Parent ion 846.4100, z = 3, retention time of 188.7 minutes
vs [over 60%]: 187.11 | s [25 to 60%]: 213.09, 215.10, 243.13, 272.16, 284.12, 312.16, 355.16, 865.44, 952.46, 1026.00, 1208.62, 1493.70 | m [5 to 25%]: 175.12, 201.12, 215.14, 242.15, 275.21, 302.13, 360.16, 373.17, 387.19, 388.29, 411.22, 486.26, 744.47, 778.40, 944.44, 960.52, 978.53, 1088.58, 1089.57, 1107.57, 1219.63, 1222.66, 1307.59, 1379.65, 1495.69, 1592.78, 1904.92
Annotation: a2 187.11, y16++ 952.46, b4-H2O 355.16, b2 215.10, b3-H2O 284.12, PDV internal 312.16, y12 1493.70, PD internal 213.09, y17++ 1026.00, SAL internal 272.16, LE internal 243.13, b4 373.17, b5 486.26, LE-CO internal 215.14, y13 1592.78, y6 744.47, y11 1379.65, PDVV internal 411.22, y10 1219.63, b3 302.13, y8 960.52, y9 1088.58, y2 275.21, FPD internal 360.16, y3 388.29
Peptide matches:
1. DVSALFPDVVNC[Carbamidomethyl]MQTDNLELKK at M+1 (very likely, 90%)
Monoisotopic mass: 2535.2349 Da | Intensity explained: 73% | Backbone bonds with an ion: 14 of 21 | Protein match: AP-1 complex subunit beta-1 (AP1B1, Q10567) | Position in protein: 46-67 | Organism: Homo sapiens | Order not shown by the fragments: D1-V2, P7-V9, T15-D16, N17-E19

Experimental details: Source organism: Homo sapiens. The protein sample was treated with trypsin for digestion. Peptide fragmentation: HCD.